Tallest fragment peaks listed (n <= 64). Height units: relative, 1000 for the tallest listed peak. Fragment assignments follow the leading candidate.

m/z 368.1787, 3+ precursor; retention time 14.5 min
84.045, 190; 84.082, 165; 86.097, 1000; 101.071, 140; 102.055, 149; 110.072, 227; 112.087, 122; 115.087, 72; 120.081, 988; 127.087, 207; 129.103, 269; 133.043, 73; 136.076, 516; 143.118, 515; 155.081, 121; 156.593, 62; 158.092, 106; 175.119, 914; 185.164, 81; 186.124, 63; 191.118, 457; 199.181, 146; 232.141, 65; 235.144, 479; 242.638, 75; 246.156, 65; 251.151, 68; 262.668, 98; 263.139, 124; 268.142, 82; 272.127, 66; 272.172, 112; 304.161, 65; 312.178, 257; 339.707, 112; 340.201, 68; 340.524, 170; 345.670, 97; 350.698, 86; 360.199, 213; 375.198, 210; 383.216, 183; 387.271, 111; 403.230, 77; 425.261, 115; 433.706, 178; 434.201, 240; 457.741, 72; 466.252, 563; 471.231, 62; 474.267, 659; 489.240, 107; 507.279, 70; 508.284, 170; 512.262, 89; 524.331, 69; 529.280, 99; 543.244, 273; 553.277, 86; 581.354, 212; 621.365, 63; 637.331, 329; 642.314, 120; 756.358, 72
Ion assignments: 84.05 -> immonium Q-NH3 | 101.07 -> immonium Q | 110.07 -> immonium H | 112.09 -> immonium R-NH3 | 120.08 -> immonium F | 133.04 -> immonium C(cam) | 156.59 -> y2 2+ | 158.09 -> y1-NH3 | 175.12 -> y1 | 191.12 -> a2 | 272.13 -> y4 2+ | 312.18 -> y2 | 383.22 -> y3 | 434.20 -> y7-NH3 2+ | 543.24 -> y4 | 642.31 -> y5 | 756.36 -> y6
Best hit: AFQNVC[+57.0215]AHR
P(correct): 99%
Modified residues: carbamidomethylation on C6; Chemical formula: C46H71N17O13S; Share of listed intensity explained: 34%; Bonds covered: 6 of 8; Taxon: Frankia alni; Observed mass: 1101.514 Da

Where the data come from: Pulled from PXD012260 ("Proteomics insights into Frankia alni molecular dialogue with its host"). The origin of the sample is Frankia alni ACN14a. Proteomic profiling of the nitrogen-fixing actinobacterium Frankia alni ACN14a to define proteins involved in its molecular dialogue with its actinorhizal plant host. The sample: strain: ACN14a. The digest was prepared with trypsin. Instrument of acquisition: Q Exactive.